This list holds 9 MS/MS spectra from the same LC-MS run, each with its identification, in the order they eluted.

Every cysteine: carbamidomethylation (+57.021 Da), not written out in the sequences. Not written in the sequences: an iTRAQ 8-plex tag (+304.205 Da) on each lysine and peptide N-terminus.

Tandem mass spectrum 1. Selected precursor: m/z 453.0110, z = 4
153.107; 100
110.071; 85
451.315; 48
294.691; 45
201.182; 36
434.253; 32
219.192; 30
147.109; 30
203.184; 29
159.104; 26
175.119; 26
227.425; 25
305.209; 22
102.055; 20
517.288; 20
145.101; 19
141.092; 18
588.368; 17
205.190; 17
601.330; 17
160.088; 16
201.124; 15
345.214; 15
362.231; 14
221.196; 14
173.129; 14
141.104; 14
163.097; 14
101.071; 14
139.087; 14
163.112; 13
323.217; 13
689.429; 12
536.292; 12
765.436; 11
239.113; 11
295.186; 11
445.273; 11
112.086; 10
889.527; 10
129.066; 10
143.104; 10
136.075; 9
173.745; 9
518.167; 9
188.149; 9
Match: ETTGGAVTVTHK
Estimated confidence: good, 90%
Not ruled out: -
Error: -5.8 ppm
Explained intensity: 35%
Bond coverage: 5 of 11
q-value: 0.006
Precursor neutral mass: 1808.015 Da
Order not fixed by the main ion series: T2-V7, T8-V9
Annotated peaks: y1 451.32, y2 588.37, y2^2 294.69, y3 689.43, y3^2 345.21, y5 889.53, y5^2 445.27, b1 434.25, b2-18 517.29, immonium E 102.06, immonium H 110.07, cleaved tag 305.21

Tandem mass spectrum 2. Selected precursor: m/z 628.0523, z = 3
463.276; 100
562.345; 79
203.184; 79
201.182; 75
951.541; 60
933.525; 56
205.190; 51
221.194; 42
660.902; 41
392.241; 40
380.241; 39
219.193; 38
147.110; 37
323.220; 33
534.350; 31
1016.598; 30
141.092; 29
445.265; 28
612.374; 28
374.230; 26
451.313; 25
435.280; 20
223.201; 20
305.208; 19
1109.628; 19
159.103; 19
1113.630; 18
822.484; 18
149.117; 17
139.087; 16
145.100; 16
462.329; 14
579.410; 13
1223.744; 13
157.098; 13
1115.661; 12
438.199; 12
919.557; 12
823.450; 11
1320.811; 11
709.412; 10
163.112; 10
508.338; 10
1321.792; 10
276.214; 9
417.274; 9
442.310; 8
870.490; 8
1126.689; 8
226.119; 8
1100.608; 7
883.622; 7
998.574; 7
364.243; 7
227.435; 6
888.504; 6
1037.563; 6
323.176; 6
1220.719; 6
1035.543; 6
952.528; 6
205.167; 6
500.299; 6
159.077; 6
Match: SAVPPGADKK
Estimated confidence: firm, 99%
Not ruled out: -
Error: -5.4 ppm
Explained intensity: 32%
Bond coverage: 7 of 9
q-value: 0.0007
Precursor neutral mass: 1881.135 Da
Order not fixed by the main ion series: G6-D8
Annotated peaks: y1 451.31, y2^2 442.31, y5 1126.69, y6 1223.74, y6^2 612.37, y7 1320.81, y7^2 660.90, b1 392.24, b2 463.28, b3 562.35, b2-18 445.27, a1 364.24, a2 435.28, a3 534.35, internal-PPGADK 870.49, cleaved tag 305.21

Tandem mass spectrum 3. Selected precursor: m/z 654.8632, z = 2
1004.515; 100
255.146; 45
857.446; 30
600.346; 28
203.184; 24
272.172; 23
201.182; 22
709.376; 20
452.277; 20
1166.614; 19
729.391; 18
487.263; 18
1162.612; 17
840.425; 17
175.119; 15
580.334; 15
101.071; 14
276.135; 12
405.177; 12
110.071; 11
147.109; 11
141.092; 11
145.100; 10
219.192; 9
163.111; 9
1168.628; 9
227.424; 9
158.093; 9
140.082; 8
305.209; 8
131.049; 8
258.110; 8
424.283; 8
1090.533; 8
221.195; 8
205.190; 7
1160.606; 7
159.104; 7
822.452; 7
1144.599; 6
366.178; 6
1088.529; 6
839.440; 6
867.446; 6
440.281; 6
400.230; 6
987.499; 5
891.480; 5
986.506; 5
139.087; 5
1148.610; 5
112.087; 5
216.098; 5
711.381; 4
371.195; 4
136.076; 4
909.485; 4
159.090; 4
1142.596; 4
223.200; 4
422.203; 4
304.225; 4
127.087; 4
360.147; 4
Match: FQELSQPR
Estimated confidence: firm, 99%
Not ruled out: -
Error: -1.7 ppm
Explained intensity: 42%
Bond coverage: 7 of 7
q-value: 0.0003
Precursor neutral mass: 1307.712 Da
Order not fixed by the main ion series: none
Annotated peaks: y1 175.12, y2 272.17, y3 400.23, y4 487.26, y5 600.35, y6 729.39, y7 857.45, b1 452.28, b2 580.33, b3 709.38, b4 822.45, b5 909.49, y1-17 158.09, y2-17 255.15, y6-18 711.38, y7-18 839.44, y7-17 840.43, b5-18 891.48, a1 424.28, internal-QEL 371.20, immonium Q 101.07, immonium R-17 112.09

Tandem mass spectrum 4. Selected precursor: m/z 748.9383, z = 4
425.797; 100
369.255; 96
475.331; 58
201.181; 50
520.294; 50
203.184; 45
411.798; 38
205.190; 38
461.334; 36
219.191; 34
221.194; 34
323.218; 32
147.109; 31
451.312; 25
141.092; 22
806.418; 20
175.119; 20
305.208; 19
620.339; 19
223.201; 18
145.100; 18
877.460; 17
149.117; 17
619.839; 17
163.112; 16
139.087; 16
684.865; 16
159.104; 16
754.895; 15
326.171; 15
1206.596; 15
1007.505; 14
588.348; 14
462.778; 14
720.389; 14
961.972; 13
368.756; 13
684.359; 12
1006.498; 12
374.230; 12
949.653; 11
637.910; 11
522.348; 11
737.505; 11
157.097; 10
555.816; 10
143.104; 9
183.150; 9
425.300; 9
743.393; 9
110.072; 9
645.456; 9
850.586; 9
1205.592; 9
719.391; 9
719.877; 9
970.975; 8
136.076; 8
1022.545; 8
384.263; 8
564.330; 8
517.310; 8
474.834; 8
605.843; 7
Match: KLVPLDYGEDDKNAAK
Estimated confidence: good, 90%
Not ruled out: -
Error: -2.5 ppm
Explained intensity: 28%
Bond coverage: 6 of 15
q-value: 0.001
Precursor neutral mass: 2991.724 Da
Order not fixed by the main ion series: P4-D6, Y7-A14
Annotated peaks: y1 451.31, y2 522.35, b1 737.51, b1^2 369.26, b2 850.59, b2^2 425.80, b3 949.65, b3^2 475.33, b6^2 637.91, immonium Y 136.08, cleaved tag 305.21

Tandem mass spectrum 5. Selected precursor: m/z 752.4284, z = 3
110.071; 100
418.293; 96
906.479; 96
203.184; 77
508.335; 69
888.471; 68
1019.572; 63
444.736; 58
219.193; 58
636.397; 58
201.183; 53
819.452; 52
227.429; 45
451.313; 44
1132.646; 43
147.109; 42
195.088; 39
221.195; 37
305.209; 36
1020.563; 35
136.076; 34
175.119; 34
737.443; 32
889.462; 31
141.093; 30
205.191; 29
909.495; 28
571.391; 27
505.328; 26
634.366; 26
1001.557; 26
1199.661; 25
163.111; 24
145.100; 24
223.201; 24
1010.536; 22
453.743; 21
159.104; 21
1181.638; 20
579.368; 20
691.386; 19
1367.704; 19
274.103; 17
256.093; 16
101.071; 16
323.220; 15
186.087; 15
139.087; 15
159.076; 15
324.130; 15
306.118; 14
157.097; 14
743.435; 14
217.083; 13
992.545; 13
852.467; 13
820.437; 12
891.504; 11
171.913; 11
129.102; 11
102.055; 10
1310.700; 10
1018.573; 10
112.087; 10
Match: ISEGQSLLITGDTGAGK
Estimated confidence: firm, 99%
Not ruled out: -
Error: +0.2 ppm
Explained intensity: 48%
Bond coverage: 16 of 16
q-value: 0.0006
Precursor neutral mass: 2254.263 Da
Order not fixed by the main ion series: none
Annotated peaks: y1 451.31, y2 508.34, y3 579.37, y4 636.40, y5 737.44, y6 852.47, y7 909.50, y8 1010.54, b1 418.29, b2 505.33, b3 634.37, b4 691.39, b5 819.45, b6 906.48, b7 1019.57, b8 1132.65, y8-18 992.55, b6-18 888.47, b6-17 889.46, b7-18 1001.56, internal-TG 159.08, internal-GQ 186.09, internal-SEG-18 256.09, internal-SEG 274.10, immonium Q 101.07, immonium E 102.06, cleaved tag 305.21

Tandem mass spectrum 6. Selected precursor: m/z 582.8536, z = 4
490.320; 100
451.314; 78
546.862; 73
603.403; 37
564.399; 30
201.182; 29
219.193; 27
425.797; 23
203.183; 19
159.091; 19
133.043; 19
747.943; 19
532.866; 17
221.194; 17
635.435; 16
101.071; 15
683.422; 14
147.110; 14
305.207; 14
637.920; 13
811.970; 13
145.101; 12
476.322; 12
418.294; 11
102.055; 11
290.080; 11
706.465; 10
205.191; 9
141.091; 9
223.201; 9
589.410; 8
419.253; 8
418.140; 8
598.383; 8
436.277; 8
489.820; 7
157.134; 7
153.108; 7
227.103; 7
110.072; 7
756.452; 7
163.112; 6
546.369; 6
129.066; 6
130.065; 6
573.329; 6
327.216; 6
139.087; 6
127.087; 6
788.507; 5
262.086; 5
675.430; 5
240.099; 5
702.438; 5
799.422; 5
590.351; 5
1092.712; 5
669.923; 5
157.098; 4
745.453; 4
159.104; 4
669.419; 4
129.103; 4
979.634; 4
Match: LKEIICEQAAIK
Estimated confidence: firm, 99%
Not ruled out: -
Error: -6.9 ppm
Explained intensity: 56%
Bond coverage: 11 of 11
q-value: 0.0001
Precursor neutral mass: 2327.385 Da
Order not fixed by the main ion series: none
Annotated peaks: y1 451.31, y2 564.40, y3 635.44, y4 706.47, b1 418.29, b2^2 425.80, b3 979.63, b3^2 490.32, b4 1092.71, b4^2 546.86, b5^2 603.40, b6^2 683.42, b7^2 747.94, b8^2 811.97, internal-CE-28 262.09, internal-CE 290.08, internal-CEQ 418.14, internal-KEI 675.43, immonium Q 101.07, immonium E 102.06, immonium C(cam) 133.04

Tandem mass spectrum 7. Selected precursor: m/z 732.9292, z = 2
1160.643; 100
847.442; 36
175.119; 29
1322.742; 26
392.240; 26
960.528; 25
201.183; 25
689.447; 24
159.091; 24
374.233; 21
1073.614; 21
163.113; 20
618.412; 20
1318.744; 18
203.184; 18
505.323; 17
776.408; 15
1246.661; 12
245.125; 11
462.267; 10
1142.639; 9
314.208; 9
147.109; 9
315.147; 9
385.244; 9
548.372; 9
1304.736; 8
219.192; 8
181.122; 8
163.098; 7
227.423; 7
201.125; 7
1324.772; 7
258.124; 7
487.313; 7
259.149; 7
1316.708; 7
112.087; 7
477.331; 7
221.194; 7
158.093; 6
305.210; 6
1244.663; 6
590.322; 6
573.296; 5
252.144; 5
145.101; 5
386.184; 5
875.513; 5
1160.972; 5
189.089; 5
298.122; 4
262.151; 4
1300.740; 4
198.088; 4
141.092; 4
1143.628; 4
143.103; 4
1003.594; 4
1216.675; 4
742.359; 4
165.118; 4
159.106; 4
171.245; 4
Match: SLLAWQSLSR
Estimated confidence: firm, 99%
Not ruled out: -
Error: +2.4 ppm
Explained intensity: 42%
Bond coverage: 8 of 9
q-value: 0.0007
Precursor neutral mass: 1463.844 Da
Order not fixed by the main ion series: S7-L8
Annotated peaks: y1 175.12, y2 262.15, y4 462.27, y5 590.32, y6 776.41, y7 847.44, y8 960.53, y9 1073.61, b1 392.24, b2 505.32, b3 618.41, b4 689.45, b5 875.51, b6 1003.59, y1-17 158.09, y2-17 245.13, y5-17 573.30, b2-18 487.31, a2 477.33, internal-AWQ 386.18, immonium R-17 112.09, immonium W 159.09, cleaved tag 305.21

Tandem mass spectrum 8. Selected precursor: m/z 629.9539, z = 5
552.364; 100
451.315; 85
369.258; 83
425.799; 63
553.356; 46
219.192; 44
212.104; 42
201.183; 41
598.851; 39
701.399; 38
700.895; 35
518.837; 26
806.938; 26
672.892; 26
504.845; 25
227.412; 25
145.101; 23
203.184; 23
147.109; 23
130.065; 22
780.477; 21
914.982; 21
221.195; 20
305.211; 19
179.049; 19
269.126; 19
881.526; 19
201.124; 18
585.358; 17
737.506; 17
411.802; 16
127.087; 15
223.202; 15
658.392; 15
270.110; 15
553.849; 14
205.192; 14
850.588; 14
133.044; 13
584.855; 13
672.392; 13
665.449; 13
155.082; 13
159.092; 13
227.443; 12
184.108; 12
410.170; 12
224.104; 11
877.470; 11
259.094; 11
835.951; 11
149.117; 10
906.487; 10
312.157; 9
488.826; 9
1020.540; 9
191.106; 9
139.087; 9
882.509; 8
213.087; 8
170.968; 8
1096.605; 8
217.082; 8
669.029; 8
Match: KIWCFGPDGTGPNILTDITK
Estimated confidence: firm, 99%
Not ruled out: -
Error: -2.5 ppm
Explained intensity: 53%
Bond coverage: 12 of 19
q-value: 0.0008
Taxon: Capra hircus
Precursor neutral mass: 3144.733 Da
Order not fixed by the main ion series: P7-D8, G9-L15
Annotated peaks: y1 451.32, y2 552.36, y3 665.45, y4 780.48, y5 881.53, b1 737.51, b1^2 369.26, b2 850.59, b2^2 425.80, b3^2 518.84, b4^2 598.85, b5^2 672.39, b6^2 700.90, b8^2 806.94, b10-17^2 877.47, internal-GP-28 127.09, internal-GP 155.08, internal-PN-28 184.11, internal-PN 212.10, internal-PD 213.09, internal-TD 217.08, immonium C(cam) 133.04, immonium W 159.09, cleaved tag 305.21, b6^2 iso1 701.40

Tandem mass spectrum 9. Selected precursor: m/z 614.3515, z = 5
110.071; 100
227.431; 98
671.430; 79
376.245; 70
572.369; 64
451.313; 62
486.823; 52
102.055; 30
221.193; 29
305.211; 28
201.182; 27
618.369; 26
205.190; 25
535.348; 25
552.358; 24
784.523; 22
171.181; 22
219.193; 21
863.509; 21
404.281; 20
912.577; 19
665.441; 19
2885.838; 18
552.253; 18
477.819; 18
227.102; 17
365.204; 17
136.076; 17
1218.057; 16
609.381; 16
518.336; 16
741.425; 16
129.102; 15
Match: APVVLQPELTASEEETPPPLLTK
Estimated confidence: good, 90%
Not ruled out: -
Error: -3.3 ppm
Explained intensity: 50%
Bond coverage: 10 of 22
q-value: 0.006
Taxon: Capra hircus
Precursor neutral mass: 3066.721 Da
Order not fixed by the main ion series: P2-V3, P7-T16, P18-L20
Annotated peaks: y1 451.31, y2 552.36, y3 665.44, y6^2 486.82, y7^2 535.35, b1 376.25, b3 572.37, b4 671.43, b5 784.52, b6 912.58, y6-18^2 477.82, internal-PE 227.10, immonium E 102.06, cleaved tag 305.21

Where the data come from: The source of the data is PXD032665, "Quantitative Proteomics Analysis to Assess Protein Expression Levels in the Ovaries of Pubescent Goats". The specimen is from Capra hircus. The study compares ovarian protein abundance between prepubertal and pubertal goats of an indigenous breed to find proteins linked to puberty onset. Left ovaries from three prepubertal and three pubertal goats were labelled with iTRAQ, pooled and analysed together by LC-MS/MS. Experimental condition: strain: Anhui white goat; material: ovary; itraq mix: prepubertal and pubertal ovaries. enzyme=trypsin. The mass spectrometer was Q Exactive HF.